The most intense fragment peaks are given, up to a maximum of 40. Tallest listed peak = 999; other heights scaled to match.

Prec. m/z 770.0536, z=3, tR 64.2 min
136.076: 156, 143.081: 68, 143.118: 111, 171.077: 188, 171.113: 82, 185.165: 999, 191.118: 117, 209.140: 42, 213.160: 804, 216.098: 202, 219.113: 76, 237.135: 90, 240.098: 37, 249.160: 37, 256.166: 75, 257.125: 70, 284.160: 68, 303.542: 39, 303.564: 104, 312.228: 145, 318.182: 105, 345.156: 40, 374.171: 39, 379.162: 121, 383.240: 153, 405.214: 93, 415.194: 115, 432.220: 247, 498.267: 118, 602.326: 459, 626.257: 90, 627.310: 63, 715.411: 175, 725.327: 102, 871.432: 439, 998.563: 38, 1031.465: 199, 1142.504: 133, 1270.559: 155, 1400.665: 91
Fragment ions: 383.240 = y3, 498.267 = y4, 627.310 = y5, 871.432 = y7, 1031.465 = y8, 1400.665 = y11, 213.160 = b2, 312.228 = b3, 1142.504 = y9-17, 1270.559 = y10-17, 185.165 = a2, 143.118 = int VA-28, 171.113 = int VA, 191.118 = int AF-28, 209.140 = int HV-28, 216.098 = int SQ, 219.113 = int AF, 237.135 = int HV, 257.125 = int QQ, 318.182 = int VAF, 374.171 = int PFE, 379.162 = int SQY, 405.214 = int QYL, 626.257 = int PFEDH, 725.327 = int PFEDHV, 136.076 = Y immonium
Match: VLVAFSQYLQQC[Carbamidomethyl]PFEDHVK 90%
PTMs: carbamidomethylation on C12; Intensity explained: 74%; Bonds covered: 8 of 18; Source protein: Albumin (ALB, P35747); Protein positions: 47-65; Measured neutral mass: 2307.139 Da

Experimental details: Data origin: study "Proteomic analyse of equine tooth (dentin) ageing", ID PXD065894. Organism(s): Equus caballus. Recorded for this sample: material: dentin. Protease: trypsin. Recorded on Q Exactive HF.